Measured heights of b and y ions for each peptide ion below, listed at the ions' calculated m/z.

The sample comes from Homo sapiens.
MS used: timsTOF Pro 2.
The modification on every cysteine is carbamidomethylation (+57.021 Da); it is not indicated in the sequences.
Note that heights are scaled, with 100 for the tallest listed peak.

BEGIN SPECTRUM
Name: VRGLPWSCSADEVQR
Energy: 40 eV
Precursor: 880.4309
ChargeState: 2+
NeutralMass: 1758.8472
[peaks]
402.246 = 45 = y3;
426.282 = 100 = b4;
531.289 = 80 = y4;
646.315 = 17 = y5;
956.477 = 77 = b8;
1043.509 = 91 = b9;
1229.573 = 33 = b11;
1237.527 = 15 = y10;
1334.579 = 45 = y11;
1504.685 = 35 = y13
END SPECTRUM

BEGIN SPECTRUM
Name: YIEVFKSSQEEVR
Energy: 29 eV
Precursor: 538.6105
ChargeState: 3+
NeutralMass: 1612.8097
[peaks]
481.749 = 92 = y8++;
555.283 = 41 = y9++;
660.331 = 100 = y5;
669.338 = 92 = y11++;
747.363 = 27 = y6;
834.395 = 92 = y7;
962.490 = 27 = y8
END SPECTRUM

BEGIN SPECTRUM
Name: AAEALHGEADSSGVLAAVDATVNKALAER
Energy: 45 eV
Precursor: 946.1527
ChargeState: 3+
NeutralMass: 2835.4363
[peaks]
272.124 = 69 = b3;
343.161 = 58 = b4;
375.199 = 36 = y3;
450.767 = 13 = y8++;
456.245 = 67 = b5;
488.283 = 37 = y4;
501.291 = 71 = y9++;
536.809 = 54 = y10++;
559.320 = 13 = y5;
593.304 = 45 = b6;
594.323 = 64 = y11++;
598.763 = 100 = b13++;
643.857 = 37 = y12++;
648.297 = 78 = b14++;
650.326 = 66 = b7;
687.415 = 64 = y6;
704.839 = 49 = b15++;
714.894 = 41 = y14++;
740.357 = 57 = b16++;
771.436 = 47 = y15++;
775.876 = 13 = b17++;
779.368 = 31 = b8;
801.458 = 14 = y7;
820.970 = 28 = y16++;
900.526 = 60 = y8;
936.513 = 35 = y19++;
1001.574 = 69 = y9;
1029.545 = 12 = y21++;
1052.464 = 65 = b11;
1072.611 = 25 = y10;
1122.577 = 66 = y23++;
1187.638 = 47 = y11;
1191.106 = 41 = y24++;
1196.518 = 13 = b13;
1286.706 = 29 = y12;
1357.743 = 25 = y13;
1428.781 = 12 = y14;
1541.865 = 42 = y15;
1550.745 = 25 = b17
END SPECTRUM

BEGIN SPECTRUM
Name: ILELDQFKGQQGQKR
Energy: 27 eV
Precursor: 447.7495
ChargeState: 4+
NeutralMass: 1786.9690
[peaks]
303.214 = 26 = y2;
401.220 = 34 = y7++;
465.267 = 26 = y8++;
488.294 = 14 = y4;
538.802 = 17 = y9++;
602.831 = 29 = y10++;
616.353 = 13 = y5;
660.344 = 51 = y11++;
716.886 = 4 = y12++;
744.411 = 16 = y6;
801.433 = 100 = y7;
929.528 = 14 = y8;
1076.596 = 6 = y9
END SPECTRUM

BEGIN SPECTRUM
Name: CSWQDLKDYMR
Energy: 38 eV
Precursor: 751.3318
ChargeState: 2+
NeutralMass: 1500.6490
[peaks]
306.159 = 20 = y2;
434.149 = 73 = b3;
469.223 = 65 = y3;
562.208 = 23 = b4;
584.250 = 44 = y4;
677.235 = 10 = b5;
712.345 = 100 = y5;
790.319 = 10 = b6;
825.429 = 11 = y6;
940.456 = 60 = y7;
1033.441 = 31 = b8;
1068.514 = 23 = y8;
1196.504 = 26 = b9;
1254.594 = 68 = y9;
1341.626 = 21 = y10
END SPECTRUM

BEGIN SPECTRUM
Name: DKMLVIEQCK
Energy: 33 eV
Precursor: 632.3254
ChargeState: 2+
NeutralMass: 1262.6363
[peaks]
375.170 = 100 = b3;
435.202 = 36 = y3;
564.245 = 85 = y4;
587.322 = 90 = b5;
677.329 = 68 = y5;
776.397 = 42 = y6;
889.481 = 19 = y7;
1020.522 = 49 = y8
END SPECTRUM

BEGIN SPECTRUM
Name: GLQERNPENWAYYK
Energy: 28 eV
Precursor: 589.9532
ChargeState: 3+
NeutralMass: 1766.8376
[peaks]
310.176 = 40 = y2;
428.214 = 16 = b4;
473.239 = 44 = y3;
535.751 = 89 = y8++;
544.277 = 17 = y4;
584.315 = 32 = b5;
670.823 = 32 = y10++;
698.358 = 73 = b6;
730.356 = 49 = y5;
735.344 = 59 = y11++;
799.373 = 75 = y12++;
811.373 = 60 = b13++;
844.399 = 100 = y6;
1070.494 = 83 = y8;
1295.613 = 16 = b11
END SPECTRUM